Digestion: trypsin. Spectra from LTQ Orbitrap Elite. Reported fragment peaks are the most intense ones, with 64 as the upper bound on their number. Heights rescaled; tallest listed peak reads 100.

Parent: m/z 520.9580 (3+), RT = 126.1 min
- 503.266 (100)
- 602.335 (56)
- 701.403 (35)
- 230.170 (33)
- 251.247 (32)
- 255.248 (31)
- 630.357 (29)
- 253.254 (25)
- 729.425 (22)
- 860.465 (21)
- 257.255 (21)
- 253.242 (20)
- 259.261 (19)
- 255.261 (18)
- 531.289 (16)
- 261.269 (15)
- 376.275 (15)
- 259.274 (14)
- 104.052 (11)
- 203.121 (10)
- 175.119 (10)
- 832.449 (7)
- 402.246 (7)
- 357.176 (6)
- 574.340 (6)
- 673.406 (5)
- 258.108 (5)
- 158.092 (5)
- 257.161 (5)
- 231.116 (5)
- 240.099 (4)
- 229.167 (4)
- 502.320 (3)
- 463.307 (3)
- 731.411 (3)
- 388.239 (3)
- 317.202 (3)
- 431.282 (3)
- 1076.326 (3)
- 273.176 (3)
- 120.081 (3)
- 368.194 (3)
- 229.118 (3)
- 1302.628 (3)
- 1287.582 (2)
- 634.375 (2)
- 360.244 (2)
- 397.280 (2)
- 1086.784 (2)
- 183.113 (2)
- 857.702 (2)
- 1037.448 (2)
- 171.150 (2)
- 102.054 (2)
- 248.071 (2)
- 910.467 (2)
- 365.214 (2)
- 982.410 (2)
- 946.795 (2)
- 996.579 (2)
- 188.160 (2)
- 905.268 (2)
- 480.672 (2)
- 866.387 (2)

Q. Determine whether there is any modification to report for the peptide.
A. Yes, the peptide bears a TMT 6/10/11-plex tag on the N-terminus.

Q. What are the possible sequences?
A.
  (tmt)-SADVVMVVEQVR (high)

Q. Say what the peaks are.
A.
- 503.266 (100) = b3
- 602.335 (56) = b4
- 701.403 (35) = b5
- 230.170 (33) = cleaved tag
- 251.247 (32) = none
- 255.248 (31) = none
- 630.357 (29) = y5
- 253.254 (25) = none
- 729.425 (22) = y6
- 860.465 (21) = y7
- 257.255 (21) = none
- 253.242 (20) = none
- 259.261 (19) = none
- 255.261 (18) = none
- 531.289 (16) = y4
- 261.269 (15) = none
- 376.275 (15) = none
- 259.274 (14) = none
- 104.052 (11) = imm. M
- 203.121 (10) = internal VM-CO
- 175.119 (10) = y1
- 832.449 (7) = b6
- 402.246 (7) = y3
- 357.176 (6) = internal VEQ
- 574.340 (6) = a4
- 673.406 (5) = a5
- 258.108 (5) = internal EQ
- 158.092 (5) = y1-NH3
- 257.161 (5) = y2-NH3
- 231.116 (5) = internal VM
- 240.099 (4) = internal EQ-H2O
- 229.167 (4) = none
- 502.320 (3) = none
- 463.307 (3) = none
- 731.411 (3) = none
- 388.239 (3) = b2
- 317.202 (3) = b1
- 431.282 (3) = none
- 1076.326 (3) = none
- 273.176 (3) = none
- 120.081 (3) = none
- 368.194 (3) = none
- 229.118 (3) = internal VE
- 1302.628 (3) = none
- 1287.582 (2) = none
- 634.375 (2) = none
- 360.244 (2) = a2
- 397.280 (2) = none
- 1086.784 (2) = none
- 183.113 (2) = none
- 857.702 (2) = none
- 1037.448 (2) = none
- 171.150 (2) = none
- 102.054 (2) = imm. E
- 248.071 (2) = none
- 910.467 (2) = none
- 365.214 (2) = y6²⁺
- 982.410 (2) = none
- 946.795 (2) = none
- 996.579 (2) = none
- 188.160 (2) = none
- 905.268 (2) = none
- 480.672 (2) = none
- 866.387 (2) = none